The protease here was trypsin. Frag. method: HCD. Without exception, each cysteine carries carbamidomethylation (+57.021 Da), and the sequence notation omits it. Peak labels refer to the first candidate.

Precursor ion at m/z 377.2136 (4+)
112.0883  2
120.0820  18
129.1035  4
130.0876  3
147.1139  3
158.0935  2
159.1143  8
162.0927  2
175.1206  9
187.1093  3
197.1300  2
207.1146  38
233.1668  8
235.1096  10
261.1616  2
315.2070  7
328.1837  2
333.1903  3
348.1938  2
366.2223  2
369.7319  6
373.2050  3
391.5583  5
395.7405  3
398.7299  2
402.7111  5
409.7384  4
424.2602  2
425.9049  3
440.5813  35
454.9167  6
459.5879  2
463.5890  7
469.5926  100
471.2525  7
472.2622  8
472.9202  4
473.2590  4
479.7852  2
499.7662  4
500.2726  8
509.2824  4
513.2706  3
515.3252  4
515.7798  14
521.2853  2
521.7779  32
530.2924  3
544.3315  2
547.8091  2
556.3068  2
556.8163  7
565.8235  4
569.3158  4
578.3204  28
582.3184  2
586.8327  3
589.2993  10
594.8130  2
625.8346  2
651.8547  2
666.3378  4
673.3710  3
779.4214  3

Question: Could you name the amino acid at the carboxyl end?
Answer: Arginine (R).

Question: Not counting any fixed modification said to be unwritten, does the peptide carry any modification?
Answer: Negative.

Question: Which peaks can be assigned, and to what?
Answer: 175.1206 y1, 589.2993 y5, 373.2050 y6^2, 530.2924 y9^2, 586.8327 y10^2, 391.5583 y10^3, 440.5813 y11^3, 469.5926 y12^3, 187.1093 b2, 158.0935 y1-NH3, 471.2525 y8-NH3^2, 521.2853 y9-H2O^2, 521.7779 y9-NH3^2, 578.3204 y10-NH3^2, 651.8547 y11-NH3^2, 556.3068 b10-H2O^2, 159.1143 a2, 207.1146 SF-CO internal, 233.1668 FL-CO internal, 235.1096 SF internal, 261.1616 FL internal, 348.1938 SFL internal, 112.0883 imm. R-NH3, 120.0820 imm. F

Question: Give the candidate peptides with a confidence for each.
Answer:
* VSFLTGRRPDTTR, probability 0.98

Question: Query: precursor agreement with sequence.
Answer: +9.5 ppm, based on a calculated m/z of 377.2100.

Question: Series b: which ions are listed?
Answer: b2.

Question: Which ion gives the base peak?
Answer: m/z 469.5926 is labelled y12^3, which refers to the last 12 residues (SFLTGRRPDTTR), charge 3+.